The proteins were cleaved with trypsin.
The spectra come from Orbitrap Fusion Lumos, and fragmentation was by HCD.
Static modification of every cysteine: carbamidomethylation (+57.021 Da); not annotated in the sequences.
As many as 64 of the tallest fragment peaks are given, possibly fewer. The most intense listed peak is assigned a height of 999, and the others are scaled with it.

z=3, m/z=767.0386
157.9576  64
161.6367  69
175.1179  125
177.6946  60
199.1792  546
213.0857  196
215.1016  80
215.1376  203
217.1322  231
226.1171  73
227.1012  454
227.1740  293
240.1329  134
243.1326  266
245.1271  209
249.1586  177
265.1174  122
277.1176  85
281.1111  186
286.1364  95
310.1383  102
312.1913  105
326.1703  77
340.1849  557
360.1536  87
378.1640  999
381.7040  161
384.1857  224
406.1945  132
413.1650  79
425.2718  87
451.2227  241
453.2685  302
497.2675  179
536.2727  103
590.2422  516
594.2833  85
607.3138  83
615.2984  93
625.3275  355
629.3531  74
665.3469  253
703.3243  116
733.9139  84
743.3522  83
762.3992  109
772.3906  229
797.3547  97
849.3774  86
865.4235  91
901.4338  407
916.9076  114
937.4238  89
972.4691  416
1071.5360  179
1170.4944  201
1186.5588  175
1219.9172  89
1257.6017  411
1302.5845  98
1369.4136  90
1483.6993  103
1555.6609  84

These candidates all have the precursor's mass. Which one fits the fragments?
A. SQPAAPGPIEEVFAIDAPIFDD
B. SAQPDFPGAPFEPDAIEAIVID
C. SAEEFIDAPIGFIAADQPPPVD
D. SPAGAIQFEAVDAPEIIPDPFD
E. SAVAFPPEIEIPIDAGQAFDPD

Option D, SPAGAIQFEAVDAPEIIPDPFD. Matched b and y ions: 1 for A, 1 for B, 0 for C, 14 for D and 0 for E.

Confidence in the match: confident, 99%
Identified fragments: 281.11 y2 | 378.16 y3 | 590.24 y5 | 703.32 y6 | 384.19 b5 | 497.27 b6 | 625.33 b7 | 772.39 b8 | 901.43 b9 | 972.47 b10 | 1071.54 b11 | 1186.56 b12 | 1257.60 b13 | 1483.70 b15 | 360.15 y3-H2O | 607.31 b7-H2O | 226.12 int PAG | 286.14 int AVD | 310.14 int PDP | 326.17 int IPD | 340.18 int PEI | 413.17 int DAPE | 453.27 int PEII | 665.35 int PEIIPD